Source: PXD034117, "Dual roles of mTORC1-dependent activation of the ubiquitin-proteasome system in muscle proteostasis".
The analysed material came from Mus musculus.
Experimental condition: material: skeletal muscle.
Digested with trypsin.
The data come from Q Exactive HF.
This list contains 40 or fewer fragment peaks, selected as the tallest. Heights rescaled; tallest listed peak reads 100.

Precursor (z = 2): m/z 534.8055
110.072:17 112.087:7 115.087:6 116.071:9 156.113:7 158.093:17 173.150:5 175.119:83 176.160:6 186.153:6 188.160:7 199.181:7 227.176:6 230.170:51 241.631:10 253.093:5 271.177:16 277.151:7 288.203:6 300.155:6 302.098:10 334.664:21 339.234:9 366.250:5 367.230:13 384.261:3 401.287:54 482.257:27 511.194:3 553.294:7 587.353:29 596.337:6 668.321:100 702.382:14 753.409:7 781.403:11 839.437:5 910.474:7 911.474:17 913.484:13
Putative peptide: [TMT6plex]-HDGELLR
Reliability: almost certain
Close rivals: nothing close
Modified residues: a TMT 6/10/11-plex tag on the N-terminus
Formula: C43[13C]4H78N13[15N]O14
Calculated mass: 1067.5926 Da
Error: +3.6 ppm
Explained intensity: 80%
Bond coverage: 5 of 6
Protein match: Chromodomain-helicase-DNA-binding protein 8 (Chd8, Q09XV5)
Taxon: Mus musculus
Stretches of unproven order: G3-E4
Annotated peaks: {"110.072": "imm H", "112.087": "imm R-NH3", "158.093": "y1-NH3", "175.119": "y1", "199.181": "internal LL-CO", "227.176": "internal LL", "230.170": "intact tag", "271.177": "y2-NH3", "288.203": "y2", "300.155": "internal GEL", "302.098": "internal DGE", "334.664": "b4²⁺", "339.234": "a1", "367.230": "b1", "384.261": "y3-NH3", "401.287": "y3", "482.257": "b2", "587.353": "y5", "668.321": "b4", "702.382": "y6", "753.409": "a5", "781.403": "b5"}